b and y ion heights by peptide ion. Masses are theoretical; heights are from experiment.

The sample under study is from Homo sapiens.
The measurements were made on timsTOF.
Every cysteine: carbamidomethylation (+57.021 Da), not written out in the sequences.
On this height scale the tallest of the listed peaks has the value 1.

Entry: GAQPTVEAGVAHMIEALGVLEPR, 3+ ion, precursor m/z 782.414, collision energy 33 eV
783.4723:1.000 y7
996.5328:0.840 y19^2+
1045.0592:0.797 y20^2+
681.8453:0.785 b14^2+
973.0142:0.767 b20^2+
682.8714:0.718 y12^2+
427.7584:0.706 y8^2+
257.1244:0.675 b3
613.3668:0.626 y5
946.0089:0.607 y18^2+
670.3882:0.570 y6
492.2797:0.558 y9^2+
896.4747:0.558 y17^2+
1096.6361:0.497 y10
854.5094:0.479 y8
1037.5355:0.429 b21^2+
1227.6765:0.393 y11
272.1717:0.344 y2
554.2933:0.325 b6
781.8852:0.288 b16^2+
831.9534:0.282 y16^2+
401.2143:0.245 y3
514.2984:0.239 y4
983.5520:0.196 y9

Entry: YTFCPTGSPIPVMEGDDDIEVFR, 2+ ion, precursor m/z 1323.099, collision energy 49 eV
1325.5677:1.000 y11
1065.4847:0.815 y9
322.1874:0.760 y2
827.3392:0.644 b7
893.4363:0.603 y7
770.3178:0.575 b6
421.2558:0.562 y3
1008.4633:0.507 y8
572.2173:0.473 b4
550.2984:0.438 y4
663.3824:0.425 y5
669.2701:0.411 b5
1124.5081:0.411 b10
412.1867:0.370 b3
1521.6890:0.370 y13
914.3713:0.363 b8

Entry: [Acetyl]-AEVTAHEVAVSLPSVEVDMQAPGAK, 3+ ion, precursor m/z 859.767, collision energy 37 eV
817.3873:1.000 y8
764.8875:0.833 y15^2+
721.3714:0.753 y14^2+
1103.5385:0.696 b21^2+
523.2527:0.688 y10^2+
950.4578:0.543 b9
1032.5251:0.536 y20^2+
372.2242:0.529 y4
1136.5582:0.522 b11
616.3030:0.377 y12^2+
831.4227:0.312 b16^2+
1118.5675:0.312 y22^2+

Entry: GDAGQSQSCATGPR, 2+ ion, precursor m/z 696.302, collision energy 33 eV
748.3406:1.000 y7
244.0928:0.819 b3
501.2780:0.676 y5
876.3992:0.676 y8
963.4313:0.628 y9
644.2634:0.619 b7
661.3086:0.571 y6
430.2408:0.505 y4
429.1729:0.495 b5

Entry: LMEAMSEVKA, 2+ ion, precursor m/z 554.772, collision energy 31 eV
864.4131:1.000 y8
445.2115:0.421 b4
533.2930:0.351 y5
664.3334:0.320 y6
446.2609:0.318 y4
735.3705:0.275 y7
317.2183:0.266 y3
891.3951:0.201 b8
792.3267:0.168 b7
576.2520:0.159 b5
995.4536:0.130 y9
245.1318:0.119 b2
374.1744:0.114 b3

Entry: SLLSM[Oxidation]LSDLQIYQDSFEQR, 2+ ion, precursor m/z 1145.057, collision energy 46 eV
781.3475:1.000 y6
1380.7079:0.947 b12
748.3909:0.840 b7
661.3589:0.819 b6
1072.4694:0.596 y8
1217.6447:0.532 b11

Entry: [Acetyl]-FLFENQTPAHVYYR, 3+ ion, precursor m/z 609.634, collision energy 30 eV
808.4100:1.000 y6
826.8908:0.523 b13^2+
503.7589:0.492 y8^2+
614.2933:0.451 b10^2+
693.3243:0.435 b5
821.3828:0.394 b6
819.4072:0.389 y13^2+
905.4628:0.383 y7
922.4305:0.373 b7
1006.5105:0.373 y8
663.8275:0.347 b11^2+
453.2350:0.140 y7^2+

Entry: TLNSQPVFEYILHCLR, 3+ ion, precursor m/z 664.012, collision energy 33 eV
723.8818:1.000 y11^2+
487.7657:0.607 y7^2+
329.1819:0.587 b3
888.4485:0.563 y14^2+
625.8212:0.529 y9^2+
698.3766:0.529 y5
544.2725:0.510 b5
831.4271:0.510 y13^2+
944.9905:0.505 y15^2+
974.5240:0.495 y7
787.9110:0.456 y12^2+
288.2030:0.427 y2
448.2337:0.417 y3
293.1499:0.408 y4^2+
740.3937:0.388 b7
771.9012:0.335 b13^2+
887.4622:0.306 b8
585.2926:0.301 y4
811.4607:0.277 y6
416.2140:0.262 b4
1250.6350:0.204 y9
641.3253:0.189 b6
1446.7562:0.160 y11
1103.5667:0.141 y8